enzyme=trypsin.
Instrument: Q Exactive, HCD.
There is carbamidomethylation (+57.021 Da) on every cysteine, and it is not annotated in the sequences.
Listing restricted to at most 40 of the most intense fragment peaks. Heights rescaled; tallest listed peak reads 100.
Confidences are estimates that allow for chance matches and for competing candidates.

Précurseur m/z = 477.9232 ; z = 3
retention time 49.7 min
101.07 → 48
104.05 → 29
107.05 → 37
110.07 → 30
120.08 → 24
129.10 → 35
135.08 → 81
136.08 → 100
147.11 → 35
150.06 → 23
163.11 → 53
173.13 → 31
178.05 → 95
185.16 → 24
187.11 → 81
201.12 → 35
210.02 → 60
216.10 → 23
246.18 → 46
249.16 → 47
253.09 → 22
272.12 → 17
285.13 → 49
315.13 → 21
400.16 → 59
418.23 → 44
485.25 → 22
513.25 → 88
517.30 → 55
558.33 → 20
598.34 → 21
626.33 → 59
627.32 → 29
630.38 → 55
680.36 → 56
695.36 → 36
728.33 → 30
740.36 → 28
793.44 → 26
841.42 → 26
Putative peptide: ANEVASMVLVGDVK (0.90)
Modified residues: none
Calculated mass: 1430.7439 Da
Intensity explained: 19%
Observed mass: 1430.748 Da
Residues whose order the peaks leave open: A1-E3, V4-V8, G11-D12
Assignments:
imm(M) 104.05
y1-H2O 129.10
y1 147.11
y2 246.18
b3 315.13
y4 418.23
y5 517.30
y6 630.38